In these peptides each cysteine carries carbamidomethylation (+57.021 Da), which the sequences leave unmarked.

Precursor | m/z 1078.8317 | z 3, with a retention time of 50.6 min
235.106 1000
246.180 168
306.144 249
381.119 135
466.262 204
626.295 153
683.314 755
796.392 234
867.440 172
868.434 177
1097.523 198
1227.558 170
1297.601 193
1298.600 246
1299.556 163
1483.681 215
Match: SFASSGGPMIGHYTQMVWAETEALGCGYVK 90%
Modifications: only the fixed ones
Chemical formula: C143H212N36O44S3
Monoisotopic mass: 3233.4620 Da
Precursor mass error: +3.5 ppm
Measured neutral mass: 3233.473 Da
Stretches of unproven order: S1-F2, S4-V17, A19-E20, T21-E22, G27-Y28, V29-K30
Interpreted peaks: 246.18 y(2) | 466.26 y(4) | 626.30 y(5) | 683.31 y(6) | 796.39 y(7) | 867.44 y(8) | 1097.52 y(10) | 1297.60 y(12) | 1483.68 y(13) | 235.11 b(2) | 306.14 b(3) | 381.12 internal CGY | 1298.60 y(12) M+1

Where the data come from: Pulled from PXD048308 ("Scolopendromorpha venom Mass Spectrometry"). Digestion: trypsin. MS used: Q Exactive HF.